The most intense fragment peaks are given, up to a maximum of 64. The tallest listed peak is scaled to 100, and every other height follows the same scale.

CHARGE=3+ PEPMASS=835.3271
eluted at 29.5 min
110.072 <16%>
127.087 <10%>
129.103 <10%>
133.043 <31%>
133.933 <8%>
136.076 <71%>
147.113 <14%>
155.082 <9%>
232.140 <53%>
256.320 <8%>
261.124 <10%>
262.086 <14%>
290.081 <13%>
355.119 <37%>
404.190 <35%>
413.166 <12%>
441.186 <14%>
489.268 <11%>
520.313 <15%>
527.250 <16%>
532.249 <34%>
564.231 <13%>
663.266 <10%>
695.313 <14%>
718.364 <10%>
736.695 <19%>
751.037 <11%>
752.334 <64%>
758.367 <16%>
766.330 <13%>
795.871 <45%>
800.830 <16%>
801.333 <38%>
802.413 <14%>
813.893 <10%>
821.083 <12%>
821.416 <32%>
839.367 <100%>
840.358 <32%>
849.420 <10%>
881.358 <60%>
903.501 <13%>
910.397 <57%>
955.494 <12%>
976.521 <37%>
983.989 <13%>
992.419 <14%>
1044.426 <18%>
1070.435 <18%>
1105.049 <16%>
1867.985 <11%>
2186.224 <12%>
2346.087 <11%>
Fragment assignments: [(232.14, "y2+ +GR"), (404.19, "y4+ +GD"), (532.25, "y5+ +Q"), (695.31, "y6+ +Y"), (752.33, "y7+ +G"), (839.37, "y8+ +S"), (910.40, "y9+ +A"), (1070.44, "y10+ +C(cam)"), (355.12, "b2+ +(cam)-C(cam)H"), (766.33, "b7+"), (881.36, "b8+ +D"), (441.19, "b8++"), (1044.43, "b9+ +Y"), (564.23, "b10-H2O++"), (127.09, "int PG-CO"), (155.08, "int PG"), (262.09, "int TC(cam)"), (290.08, "int C(cam)E"), (527.25, "int PGTGVD"), (110.07, "imm. H"), (133.04, "imm. C(cam)"), (136.08, "imm. Y")]
Suggested sequence: (cam)-C(cam)HPGTGVDYTC(cam)EC(cam)ASGYQGDGR (0.40) / C(cam)H(cam)PGTGVDYTC(cam)EC(cam)ASGYQGDGR (0.35)
Too few site-determining ions to place the modification firmly.

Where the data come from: Sample origin: Homo sapiens. Sample details: material: brain tumor tissue; clinical group: meningioma. enzyme=trypsin. Spectra from Q Exactive, fragmentation method HCD.